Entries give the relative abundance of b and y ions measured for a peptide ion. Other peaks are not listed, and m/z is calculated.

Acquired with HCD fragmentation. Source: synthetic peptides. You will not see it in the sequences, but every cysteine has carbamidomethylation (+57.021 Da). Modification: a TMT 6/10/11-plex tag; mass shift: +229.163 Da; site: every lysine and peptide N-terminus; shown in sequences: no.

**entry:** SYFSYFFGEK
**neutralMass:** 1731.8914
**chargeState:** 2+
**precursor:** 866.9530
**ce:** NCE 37
Ion m/z   rel. int. Ion
317.202   100       b1
376.276   90        y1
480.266   75        b2
505.318   20        y2
562.340   91        y3
627.334   52        b3
709.408   65        y4
714.366   58        b4
856.477   50        y5
877.429   61        b5
1019.540  33        y6
1024.498  30        b6

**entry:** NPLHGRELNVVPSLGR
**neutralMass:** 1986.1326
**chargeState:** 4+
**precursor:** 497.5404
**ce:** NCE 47
Ion m/z   rel. int. Ion
175.119   31        y1
232.140   8         y2
265.158   5         y5^2
344.213   100       b1
345.224   16        y3
346.208   7         b4^2
374.719   3         b5^2
382.891   2         b8^3
420.905   2         b9^3
421.248   3         y8^2
432.257   29        y4
441.266   12        b2
452.769   10        b6^2
517.291   18        b7^2
519.302   1         b12^3
529.309   91        y5
542.311   4         y10^2
554.350   23        b3
573.833   12        b8^2
628.378   3         y6
630.854   58        b9^2
648.873   1         y12^2
680.388   2         b10^2
691.409   5         b4
748.430   1         b5
1033.574  1         b7
1260.701  1         b9

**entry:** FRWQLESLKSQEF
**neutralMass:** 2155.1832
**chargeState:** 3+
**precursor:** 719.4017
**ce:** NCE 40
Ion m/z   rel. int. Ion
166.086   7         y1
267.173   4         b2^2
360.213   2         b3^2
377.239   2         b1
424.242   3         b4^2
480.784   2         b5^2
533.340   2         b2
545.306   5         b6^2
588.822   4         b7^2
645.364   2         b8^2
655.364   2         y9^2
719.419   100       b3
823.993   1         b9^2
847.478   1         b4
867.477   3         y5
1067.593  2         y7
1089.604  2         b6
1176.636  1         b7
1289.720  2         b8

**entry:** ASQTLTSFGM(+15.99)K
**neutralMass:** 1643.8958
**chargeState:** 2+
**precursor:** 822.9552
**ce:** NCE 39
Ion m/z   rel. int. Ion
301.207   100       b1
376.276   81        y1
388.239   79        b2
565.310   1         y8^2
580.333   6         y3
617.346   94        b4
727.401   3         y4
730.430   62        b5
814.433   7         y5
831.477   37        b6
915.481   4         y6
918.509   24        b7
1122.599  15        b9

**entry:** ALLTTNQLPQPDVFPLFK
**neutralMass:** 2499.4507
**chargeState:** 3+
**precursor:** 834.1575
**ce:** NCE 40
Ion m/z   rel. int. Ion
301.207   21        b1
367.244   3         y4^2
376.276   37        y1
414.291   47        b2
440.778   1         y5^2
523.344   40        y2
527.375   59        b3
628.423   41        b4
636.428   15        y3
729.471   23        b5
733.481   100       y4
843.514   28        b6
880.549   25        y5
971.572   45        b7
979.618   7         y6
1084.656  13        b8
1094.645  3         y7
1191.698  17        y8
1416.809  3         y10

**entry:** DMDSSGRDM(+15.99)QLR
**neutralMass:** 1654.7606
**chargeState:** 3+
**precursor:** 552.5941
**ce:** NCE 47
Ion m/z   rel. int. Ion
175.119   75        y1
288.203   13        y2
345.197   43        b1
416.262   18        y3
476.238   32        b2
489.729   12        b7^2
547.243   33        b8^2
591.265   100       b3
678.297   18        b4
765.329   8         b5
822.350   7         b6